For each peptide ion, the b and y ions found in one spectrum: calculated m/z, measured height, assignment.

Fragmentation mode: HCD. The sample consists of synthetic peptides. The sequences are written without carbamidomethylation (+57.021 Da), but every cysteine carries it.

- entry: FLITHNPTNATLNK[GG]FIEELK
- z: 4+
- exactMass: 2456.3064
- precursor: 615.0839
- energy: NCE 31
#m/z (Th)	INTENSITY	Annotation
261.160	999	b2
733.380	949	b18^3+
778.435	889	y6
733.059	829	y18^3+
631.366	629	y5
518.282	509	y4
866.467	509	y14^2+
260.197	500	y2
695.364	470	y17^3+
1134.615	400	y8
147.113	370	y1
661.681	370	y16^3+
771.074	330	b19^3+
567.811	320	y8^2+
710.396	280	y11^2+
726.393	270	b6
767.417	260	y12^2+
770.753	260	y19^3+
510.790	230	y7^2+
662.356	230	b12^2+
1020.572	220	y7
624.353	210	y9^2+
923.489	210	y15^2+
389.239	190	y3
674.877	170	y10^2+
1247.699	160	y9
924.494	130	b8
363.700	100	b6^2+
992.018	100	y16^2+
555.291	90	b10^2+
605.814	80	b11^2+
817.941	70	y13^2+
519.772	60	b9^2+
577.981	60	y14^3+
690.365	60	b17^3+
374.244	50	b3
612.350	50	b5
1348.747	50	y10
462.751	40	b8^2+
END

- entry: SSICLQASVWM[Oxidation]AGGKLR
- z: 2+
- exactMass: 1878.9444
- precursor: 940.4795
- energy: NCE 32
#m/z (Th)	INTENSITY	Annotation
1191.630	999	y11
1319.689	799	y12
1120.593	768	y10
934.493	620	y8
448.186	505	b4
601.378	379	y6
175.119	368	y1
530.341	305	y5
748.413	263	y7
1033.561	263	y9
1432.773	231	y13
796.905	200	y14^2+
288.155	168	b3
760.366	147	b7
561.270	126	b5
853.447	126	y15^2+
1592.804	126	y14
689.329	116	b6
175.071	95	b2
288.203	95	y2
660.348	95	y12^2+
716.890	84	y13^2+
416.298	53	y3
560.800	53	y10^2+
596.319	53	y11^2+
1132.546	53	b10
END

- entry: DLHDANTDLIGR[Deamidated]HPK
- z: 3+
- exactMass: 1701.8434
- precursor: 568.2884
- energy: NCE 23
#m/z (Th)	INTENSITY	Annotation
595.331	999	y5
882.359	659	b8
995.443	559	b9
708.415	500	y6
244.166	280	y2
381.224	260	y3
441.683	250	b8^2+
354.711	210	y6^2+
498.225	180	b9^2+
669.344	170	y12^2+
737.873	170	y13^2+
730.350	150	b13^2+
411.253	140	y7^2+
821.499	120	y7
366.177	90	b3
666.284	90	b6
1108.527	90	b10
298.169	80	y5^2+
384.170	80	b7^2+
538.310	70	y4
552.241	50	b5
611.831	50	y11^2+
767.332	50	b7
229.118	30	b2
481.204	30	b4
554.767	30	b10^2+
936.526	30	y8
147.113	20	y1
468.767	20	y8^2+
END

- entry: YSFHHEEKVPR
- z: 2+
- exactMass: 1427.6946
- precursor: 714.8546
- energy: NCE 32
#m/z (Th)	INTENSITY	Annotation
894.479	999	y7
516.273	500	y8^2+
757.420	490	y6
272.172	340	y2
589.807	290	y9^2+
633.323	240	y10^2+
447.743	210	y7^2+
628.378	210	y5
535.230	190	b4
1031.538	150	y8
499.335	140	y4
801.331	130	b6
672.289	110	b5
371.240	100	y3
175.119	90	y1
1157.537	70	b9
1178.607	60	y9
930.374	50	b7
1058.469	50	b8
251.103	40	b2
END

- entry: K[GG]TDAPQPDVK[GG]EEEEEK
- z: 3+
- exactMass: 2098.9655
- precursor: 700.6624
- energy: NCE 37
#m/z (Th)	INTENSITY	Annotation
530.257	999	b4
792.326	430	y6
1345.612	420	y10
1034.464	330	y7
755.368	310	b6
663.283	280	y5
673.310	250	y10^2+
147.113	230	y1
276.155	220	y2
1133.532	180	y8
534.241	170	y4
627.310	170	b5
459.220	150	b3
1248.559	130	y9
405.198	120	y3
344.193	90	b2
977.437	50	b15^2+
517.735	40	y7^2+
967.448	30	b8
END

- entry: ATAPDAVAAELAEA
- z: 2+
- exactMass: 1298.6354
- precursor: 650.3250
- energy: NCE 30
#m/z (Th)	INTENSITY	Annotation
897.431	999	b10
244.129	736	b3
219.098	683	y2
697.352	579	b8
173.092	526	b2
768.389	421	b9
290.135	368	y3
1010.515	368	b11
403.219	210	y4
626.314	210	b7
1081.552	158	b12
603.298	105	y6
END

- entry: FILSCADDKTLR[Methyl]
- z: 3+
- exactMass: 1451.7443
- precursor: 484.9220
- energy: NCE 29
#m/z (Th)	INTENSITY	Annotation
596.803	999	y10^2+
540.261	569	y9^2+
496.745	300	y8^2+
261.160	130	b2
832.452	130	y7
761.415	100	y6
653.345	90	y11^2+
992.483	70	y8
531.361	60	y4
646.388	60	y5
189.135	40	y1
403.266	40	y3
1079.515	40	y9
416.730	30	y7^2+
323.698	20	y5^2+
302.219	10	y2
END

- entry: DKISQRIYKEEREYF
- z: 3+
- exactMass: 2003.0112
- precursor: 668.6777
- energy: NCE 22
#m/z (Th)	INTENSITY	Annotation
880.952	999	y13^2+
824.410	714	y12^2+
244.129	285	b2
END

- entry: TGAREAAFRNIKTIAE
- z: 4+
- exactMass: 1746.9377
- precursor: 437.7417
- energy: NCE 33
#m/z (Th)	INTENSITY	Annotation
148.060	999	y1
549.637	839	y15^3+
219.098	679	y2
658.365	400	b12^2+
439.246	170	b12^3+
530.630	150	y14^3+
159.076	120	b2
594.318	100	b11^2+
472.928	90	b13^3+
537.776	80	b10^2+
510.623	50	b14^3+
386.215	40	b4
506.951	40	y13^3+
534.302	40	b15^3+
708.889	40	b13^2+
480.754	30	b9^2+
581.833	30	y10^2+
586.294	30	b6
332.182	20	y3
454.917	20	y12^3+
546.314	20	y9^2+
617.351	20	y11^2+
657.331	20	b7
681.872	20	y12^2+
759.923	20	y13^2+
193.611	10	b4^2+
258.132	10	b5^2+
293.651	10	b6^2+
472.780	10	y8^2+
561.324	10	y5
END